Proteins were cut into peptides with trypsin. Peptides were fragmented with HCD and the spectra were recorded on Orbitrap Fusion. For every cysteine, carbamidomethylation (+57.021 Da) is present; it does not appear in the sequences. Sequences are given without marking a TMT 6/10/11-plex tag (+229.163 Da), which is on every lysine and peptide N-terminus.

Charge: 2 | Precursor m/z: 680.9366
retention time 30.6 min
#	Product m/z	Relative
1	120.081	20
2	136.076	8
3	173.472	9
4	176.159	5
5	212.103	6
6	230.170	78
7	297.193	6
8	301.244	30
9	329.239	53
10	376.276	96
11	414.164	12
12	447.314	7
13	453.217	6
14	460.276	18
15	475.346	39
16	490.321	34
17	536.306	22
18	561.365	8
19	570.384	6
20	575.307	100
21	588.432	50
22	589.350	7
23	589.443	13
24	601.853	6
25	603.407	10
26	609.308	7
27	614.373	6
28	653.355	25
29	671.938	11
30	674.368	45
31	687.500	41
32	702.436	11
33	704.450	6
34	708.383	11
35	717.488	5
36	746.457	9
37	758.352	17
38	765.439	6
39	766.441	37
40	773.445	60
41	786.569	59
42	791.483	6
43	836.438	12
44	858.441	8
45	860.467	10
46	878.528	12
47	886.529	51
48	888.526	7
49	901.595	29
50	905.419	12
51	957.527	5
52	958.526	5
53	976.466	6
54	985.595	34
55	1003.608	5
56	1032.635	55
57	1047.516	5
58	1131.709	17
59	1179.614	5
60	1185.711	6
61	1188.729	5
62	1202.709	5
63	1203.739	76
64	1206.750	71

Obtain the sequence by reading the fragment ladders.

A neutral mass of 1359.859 Da follows from the precursor at m/z 680.9366 with charge 2+.

y series | from C-terminus | start H2O + H+ (19.018):
y1 376.276: +357.258 = K(+229.16)
y2 475.346: +99.070 = V
y3 588.432: +113.086 = L/I
y4 687.500: +99.068 = V
y5 786.569: +99.069 = V
y6 901.595: +115.026 = D
y7 1032.635: +131.040 = M
Gap between the last y ion and the whole peptide (MH+): 328.23 = V with the terminal +229.16

Beginning at a proton (1.007), read the b ions from the N-terminus:
b1 329.239: +328.232 = V with the terminal +229.16
b2 460.276: +131.037 = M
b3 575.307: +115.031 = D
b5 773.445: +198.138 = a gap consistent with V + V
b6 886.529: +113.084 = L/I
b7 985.595: +99.066 = V
Step from the final b ion to the whole peptide (MH+ - H2O): 357.26 = K(+229.16)

matched_peptide = VMDVVLVK; calculated_mass = 1359.857 Da. Telling L from I takes more than these masses.

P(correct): 99%
Matched peaks:
230.170: tag ion
301.244: a1
329.239: b1
376.276: y1
460.276: b2
475.346: y2
575.307: b3
588.432: y3
671.938: p-H2O²⁺
687.500: y4
773.445: b5
786.569: y5
886.529: b6
901.595: y6
985.595: b7
1032.635: y7